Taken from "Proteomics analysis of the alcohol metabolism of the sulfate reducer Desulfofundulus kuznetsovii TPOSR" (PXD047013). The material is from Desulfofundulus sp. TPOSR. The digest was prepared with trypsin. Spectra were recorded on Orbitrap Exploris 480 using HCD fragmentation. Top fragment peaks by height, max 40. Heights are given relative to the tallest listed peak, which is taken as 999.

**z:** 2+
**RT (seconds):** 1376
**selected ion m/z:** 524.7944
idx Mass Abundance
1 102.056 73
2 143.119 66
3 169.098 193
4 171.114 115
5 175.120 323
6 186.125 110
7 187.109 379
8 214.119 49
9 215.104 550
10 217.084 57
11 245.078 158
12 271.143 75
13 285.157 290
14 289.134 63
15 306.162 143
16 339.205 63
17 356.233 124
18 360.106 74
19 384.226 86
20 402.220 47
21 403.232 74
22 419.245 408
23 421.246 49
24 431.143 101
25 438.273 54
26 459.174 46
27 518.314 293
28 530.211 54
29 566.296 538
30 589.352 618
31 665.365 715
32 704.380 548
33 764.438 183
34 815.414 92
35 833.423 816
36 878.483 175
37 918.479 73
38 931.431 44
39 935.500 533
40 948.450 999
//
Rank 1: IGNVVYIDR - 99%
Elemental formula: C47H77N13O14; Theoretical neutral mass: 1047.5713 Da; Share of listed intensity explained: 36%; Cleavages seen: 7 of 8; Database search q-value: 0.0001; Protein match: UDP-N-acetylglucosamine 1-carboxyvinyltransferase (murA, A0A1M6D9B2)
Fragment assignments: 175.120 -> y1 | 403.232 -> y3 | 566.296 -> y4 | 665.365 -> y5 | 764.438 -> y6 | 878.483 -> y7 | 935.500 -> y8 | 171.114 -> b2 | 285.157 -> b3 | 384.226 -> b4 | 918.479 -> y8-NH3 | 143.119 -> a2 | 356.233 -> a4 | 271.143 -> int GNV